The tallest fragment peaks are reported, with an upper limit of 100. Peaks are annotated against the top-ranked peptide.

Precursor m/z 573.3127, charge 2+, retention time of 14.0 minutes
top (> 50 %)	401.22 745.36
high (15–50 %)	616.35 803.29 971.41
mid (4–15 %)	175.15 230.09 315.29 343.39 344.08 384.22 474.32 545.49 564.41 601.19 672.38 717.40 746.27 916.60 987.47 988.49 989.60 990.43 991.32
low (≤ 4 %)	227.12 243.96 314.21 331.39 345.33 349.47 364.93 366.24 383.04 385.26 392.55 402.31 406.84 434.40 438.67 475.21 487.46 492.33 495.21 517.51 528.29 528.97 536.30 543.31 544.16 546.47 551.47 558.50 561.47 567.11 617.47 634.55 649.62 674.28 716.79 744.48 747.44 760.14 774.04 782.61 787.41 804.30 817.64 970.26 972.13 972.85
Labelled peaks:
* 745.36 = b5
* 401.22 = y3
* 616.35 = b4
* 971.41 = b7
* 803.29 = y7
* 564.41 = prec-H2O++
* 175.15 = y1
* 343.39 = b1
* 474.32 = b2
* 384.22 = y3-NH3
* 672.38 = y6
* 315.29 = a1
* 717.40 = a5
* 545.49 = b3
* 746.27 = b5 13C
* 601.19 = y5
* 517.51 = a3
* 804.30 = y7 13C
* 475.21 = b2 13C
* 385.26 = y3-NH3 13C
* 617.47 = b4 13C
Suggested sequence: [+229.1629]-LMAAEPER
Confidence in the match: confident, 98%
Modifications: a TMT 6/10/11-plex tag on the N-terminus | Elemental formula: C46[13C]4H85N12[15N]O15S | Explained intensity: 70% | Backbone bonds with an ion: 6 of 7 | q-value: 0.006 | Protein: Protein HGH1 homolog (Hgh1, Q8C3I8) | Organism: Mus musculus | Observed mass: 1144.611 Da | Order not fixed by the main ion series: P6-E7

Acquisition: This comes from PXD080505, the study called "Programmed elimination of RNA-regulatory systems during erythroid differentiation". Species listed for the study: Homo sapiens and Mus musculus. The sample was digested using trypsin. Fragmented by CID. Expect fragment mass errors of up to 0.5 m/z.